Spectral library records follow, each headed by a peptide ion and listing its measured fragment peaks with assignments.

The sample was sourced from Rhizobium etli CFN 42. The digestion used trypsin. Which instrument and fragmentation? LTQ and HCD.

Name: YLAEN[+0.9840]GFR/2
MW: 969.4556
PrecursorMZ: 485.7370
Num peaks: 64
110.072 3
120.082 4 immonium F
129.111 6
136.077 58 immonium Y
157.134 2 int(LA-CO)
158.093 3 y1-NH3
159.092 2
170.061 3
175.120 15 y1
178.258 2
178.268 3
183.150 38
185.130 3 int(LA)
185.166 3
201.088 2 int(AE)
203.067 2
209.141 2
211.145 29
213.161 2
216.103 2
249.161 72 a2
272.125 2
277.156 21 b2
304.163 35
309.202 2
310.215 5
324.230 5
348.194 3 b3
375.237 4
379.211 27 y3
415.695 3
419.191 4
423.299 2
429.224 56
430.243 7
476.229 3 y4-H2O
477.210 3 y4-NH3
477.793 4
494.238 27 y4
539.243 2
548.234 17
554.285 7
556.323 2
597.376 3
605.269 2 y5-H2O
623.281 20 y5
632.437 2
647.303 66
654.268 4
659.281 2
667.371 3
672.308 2
676.307 2 y6-H2O
677.293 2 y6-NH3
694.319 100 y6
735.419 4
760.387 48
783.313 4
807.403 18 y7
830.383 7
834.483 2
857.441 23
910.483 2
959.428 3
Certainty: 0.99